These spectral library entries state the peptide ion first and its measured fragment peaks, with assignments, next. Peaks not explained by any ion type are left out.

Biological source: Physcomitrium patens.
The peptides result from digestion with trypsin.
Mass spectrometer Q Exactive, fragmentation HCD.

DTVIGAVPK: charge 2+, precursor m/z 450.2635
129.065 4 int. GA
129.102 12 y1-H2O+
143.118 8 int. IG-CO
147.113 4 y1+
171.113 5 int. IG
189.087 35 a2+
197.129 4 int. VP
199.071 16 b2-H2O+
217.081 19 b2+
226.155 13 y2-H2O+
242.150 10 int. IGA
244.165 100 y2+
298.140 23 b3-H2O+
316.150 10 b3+
341.217 12 int. VIGA
471.290 27 y5+
584.376 29 y6+
683.444 11 y7+
Confidence: secure, 99%

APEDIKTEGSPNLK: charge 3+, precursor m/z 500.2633
129.102 76 y1-H2O+
130.086 16 y1-NH3+
141.102 33 a2+
147.113 28 y1+
169.097 19 b2+
242.185 10 y2-H2O+
342.128 18 int. PED
455.211 10 int. PEDI
471.291 15 y4+
476.583 100 y13+++
487.269 12 y9++
526.251 8 b5+
601.324 17 y11++
615.344 29 y6+
665.846 37 y12++
714.370 15 y13++
744.383 10 y7+
845.439 35 y8+
973.539 9 y9+
Confidence: secure, 99%

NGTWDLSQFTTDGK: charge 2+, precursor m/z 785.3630
120.081 18 immonium F
129.102 23 y1-H2O+
130.087 14 y1-NH3+
144.077 19 a2+
147.112 17 y1+
159.078 13 int. GT
159.091 60 immonium W
172.071 41 b2+
204.134 52 y2+
216.098 24 int. SQ
255.108 50 b3-H2O+
256.092 16 b3-NH3+
273.119 48 b3+
302.114 13 int. WD
319.160 20 y3+
420.207 34 y4+
521.255 49 y5+
649.307 20 y11++
668.323 38 y6+
796.378 20 y7+
883.419 100 y8+
996.506 42 y9+
1297.602 86 y11+
Confidence: secure, 99%

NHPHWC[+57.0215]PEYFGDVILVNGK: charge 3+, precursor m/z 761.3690
110.072 16 immonium H
120.081 100 immonium F
136.076 46 immonium Y
187.107 16 y2-NH3+
199.107 23 int. PE-CO
227.101 29 int. PE
235.080 33 b2-NH3+
252.107 51 b2+
318.177 47 y3+
390.163 23 int. PEY
416.669 44 b6++
417.244 35 y4+
486.221 28 b4+
529.719 93 b8++
530.327 31 y5+
611.249 29 b9++
643.412 44 y6+
770.809 38 b12++
832.329 31 b6+
914.520 53 y9+
1061.597 28 y10+
Confidence: secure, 99%

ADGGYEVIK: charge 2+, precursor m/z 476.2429
129.102 27 y1-H2O+
130.086 34 y1-NH3+
136.076 50 immonium Y
145.061 5 int. DG-CO
147.113 55 y1+
159.076 95 a2+
173.056 8 int. DG
187.071 74 b2+
193.097 6 int. GY-CO
201.123 5 int. EV-CO
221.092 7 int. GY
229.118 6 int. EV
230.077 6 int. DGG
242.185 5 y2-H2O+
244.093 8 b3+
260.196 36 y2+
278.113 9 int. GGY
283.103 10 b4-H2O+
293.112 20 int. YE
350.135 4 int. GYE
359.265 21 y3+
392.181 10 int. YEV
407.156 31 int. GGYE
449.202 6 int. GYEV
470.296 6 y4-H2O+
488.306 20 y4+
651.372 21 y5+
708.395 18 y6+
765.415 100 y7+
862.432 20 y8-H2O+
880.441 41 y8+
Confidence: secure, 99%